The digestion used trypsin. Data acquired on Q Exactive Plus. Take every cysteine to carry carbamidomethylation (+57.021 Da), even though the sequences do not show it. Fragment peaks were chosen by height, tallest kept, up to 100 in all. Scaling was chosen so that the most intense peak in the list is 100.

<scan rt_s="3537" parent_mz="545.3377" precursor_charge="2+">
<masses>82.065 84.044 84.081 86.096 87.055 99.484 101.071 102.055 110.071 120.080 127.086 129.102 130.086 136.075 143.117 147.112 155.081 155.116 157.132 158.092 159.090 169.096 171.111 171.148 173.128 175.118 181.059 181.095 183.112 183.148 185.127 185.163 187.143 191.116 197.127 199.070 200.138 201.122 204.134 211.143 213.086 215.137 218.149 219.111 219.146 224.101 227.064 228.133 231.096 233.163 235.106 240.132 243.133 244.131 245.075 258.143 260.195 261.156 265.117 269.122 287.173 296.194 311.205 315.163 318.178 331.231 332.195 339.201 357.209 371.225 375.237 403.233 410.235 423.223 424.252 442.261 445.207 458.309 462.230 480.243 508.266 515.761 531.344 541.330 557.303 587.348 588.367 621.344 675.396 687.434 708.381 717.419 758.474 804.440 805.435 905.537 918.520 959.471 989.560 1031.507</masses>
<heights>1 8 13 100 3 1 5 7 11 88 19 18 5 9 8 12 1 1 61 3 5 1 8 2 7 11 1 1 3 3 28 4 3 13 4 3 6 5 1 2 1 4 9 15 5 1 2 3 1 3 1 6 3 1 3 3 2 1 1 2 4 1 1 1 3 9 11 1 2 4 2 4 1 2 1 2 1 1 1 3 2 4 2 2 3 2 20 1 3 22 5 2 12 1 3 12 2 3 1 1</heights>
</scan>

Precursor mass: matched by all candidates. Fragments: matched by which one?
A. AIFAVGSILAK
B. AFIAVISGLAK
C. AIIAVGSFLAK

AIFAVGSILAK, choice A. Matches among the b and y ions: 11 for A, 9 for B and 5 for C.

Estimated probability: 0.99
Fragment assignments: immonium K-NH3 at 84.081, immonium L/I at 86.096, immonium F at 120.080, y1-H2O at 129.102, y1-NH3 at 130.086, internal AV-CO at 143.117, y1 at 147.112, a2 at 157.132, internal AV at 171.111, b2 at 185.127, internal FA-CO at 191.116, y2-H2O at 200.138, y2-NH3 at 201.122, y2 at 218.149, internal FA at 219.111, internal AVG at 228.133, internal IF-CO at 233.163, internal GSI-H2O at 240.132, internal GSI at 258.143, internal IF at 261.156, internal AVGS at 315.163, internal FAV at 318.178, y3 at 331.231, b3 at 332.195, internal VGSI at 357.209, y8-NH3^2+ at 371.225, a4 at 375.237, b4 at 403.233, y5 at 531.344, y6 at 588.367, y7 at 687.434, y8 at 758.474, y9 at 905.537